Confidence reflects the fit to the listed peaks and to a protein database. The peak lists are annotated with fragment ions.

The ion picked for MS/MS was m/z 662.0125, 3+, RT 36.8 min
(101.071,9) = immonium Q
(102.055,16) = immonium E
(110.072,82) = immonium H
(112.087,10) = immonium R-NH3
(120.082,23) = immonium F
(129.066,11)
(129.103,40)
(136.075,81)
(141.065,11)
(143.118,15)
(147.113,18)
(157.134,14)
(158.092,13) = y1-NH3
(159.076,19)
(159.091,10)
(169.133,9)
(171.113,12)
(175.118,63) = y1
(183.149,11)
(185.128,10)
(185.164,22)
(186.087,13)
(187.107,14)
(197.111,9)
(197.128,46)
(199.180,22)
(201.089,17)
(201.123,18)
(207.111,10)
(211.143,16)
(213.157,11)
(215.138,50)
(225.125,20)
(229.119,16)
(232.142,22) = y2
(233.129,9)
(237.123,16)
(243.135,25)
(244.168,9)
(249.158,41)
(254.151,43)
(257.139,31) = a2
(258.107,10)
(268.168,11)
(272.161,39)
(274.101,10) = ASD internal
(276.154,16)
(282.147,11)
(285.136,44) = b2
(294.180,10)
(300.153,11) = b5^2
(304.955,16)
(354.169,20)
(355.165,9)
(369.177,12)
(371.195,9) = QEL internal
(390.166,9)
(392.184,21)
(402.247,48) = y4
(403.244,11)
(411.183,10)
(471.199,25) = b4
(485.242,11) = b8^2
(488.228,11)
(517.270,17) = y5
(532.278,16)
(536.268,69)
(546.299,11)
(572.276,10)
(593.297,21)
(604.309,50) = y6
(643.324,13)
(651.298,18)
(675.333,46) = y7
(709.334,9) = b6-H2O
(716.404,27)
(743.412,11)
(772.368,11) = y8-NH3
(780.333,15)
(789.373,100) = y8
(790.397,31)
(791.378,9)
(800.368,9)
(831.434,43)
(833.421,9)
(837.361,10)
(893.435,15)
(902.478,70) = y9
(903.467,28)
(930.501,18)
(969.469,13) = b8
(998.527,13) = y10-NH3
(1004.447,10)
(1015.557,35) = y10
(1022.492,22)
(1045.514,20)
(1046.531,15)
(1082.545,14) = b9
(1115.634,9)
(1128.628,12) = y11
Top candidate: HFADKQELLINASDAVGR, probability 0.99
Modifications: none
Calculated monoisotopic mass: 1983.0174 Da
Error: -0.9 ppm
Share of listed intensity explained: 38%
Backbone bonds with an ion: 13 of 17
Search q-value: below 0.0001
From protein: Mce family lipoprotein LprK (lprK, A0A2I7W2S2)
Position in protein: 243-260

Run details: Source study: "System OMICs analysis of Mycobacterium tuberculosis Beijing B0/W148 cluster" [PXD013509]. The material is from Mycobacterium tuberculosis. Experimental condition: material: cells; medium: Middlebrook 7H9 with OADC; extract: whole-cell lysate, in-gel trypsin digest. Protein digestion was performed with trypsin. Instrument | Q Exactive.